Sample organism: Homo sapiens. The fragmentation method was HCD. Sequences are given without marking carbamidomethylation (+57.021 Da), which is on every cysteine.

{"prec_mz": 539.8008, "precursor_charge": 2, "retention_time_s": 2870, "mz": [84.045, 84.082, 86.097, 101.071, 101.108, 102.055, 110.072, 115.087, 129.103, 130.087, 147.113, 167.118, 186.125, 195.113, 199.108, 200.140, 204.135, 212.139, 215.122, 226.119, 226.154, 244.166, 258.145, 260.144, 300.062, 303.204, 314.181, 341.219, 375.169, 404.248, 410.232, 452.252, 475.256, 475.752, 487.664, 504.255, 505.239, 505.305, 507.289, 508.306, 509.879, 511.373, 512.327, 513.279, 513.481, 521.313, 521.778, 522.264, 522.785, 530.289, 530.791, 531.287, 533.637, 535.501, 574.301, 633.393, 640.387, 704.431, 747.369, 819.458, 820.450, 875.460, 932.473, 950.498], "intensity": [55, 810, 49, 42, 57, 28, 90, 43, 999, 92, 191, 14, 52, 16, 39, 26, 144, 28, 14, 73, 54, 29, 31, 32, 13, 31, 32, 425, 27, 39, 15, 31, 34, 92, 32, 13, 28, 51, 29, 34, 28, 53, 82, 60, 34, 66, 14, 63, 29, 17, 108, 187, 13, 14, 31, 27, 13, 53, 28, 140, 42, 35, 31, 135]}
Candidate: KMDAKTTVGK 99%
Modifications: none
Chemical formula: C45H83N13O15S
Theoretical neutral mass: 1077.5852 Da
Precursor neutral mass: 1077.587 Da
Peak annotations: 84.082 (immonium K-NH3), 101.108 (a1), 129.103 (y1-H2O), 130.087 (y1-NH3), 147.113 (y1), 186.125 (y2-H2O), 204.135 (y2), 258.145 (int(TVG)), 260.144 (b2), 303.204 (y3), 375.169 (b3), 404.248 (y4), 410.232 (y8^2+), 475.752 (y9^2+), 505.305 (y5), 530.791 (p-H2O^2+), 531.287 (p-NH3^2+), 574.301 (b5), 633.393 (y6), 704.431 (y7), 819.458 (y8), 875.460 (b8), 950.498 (y9)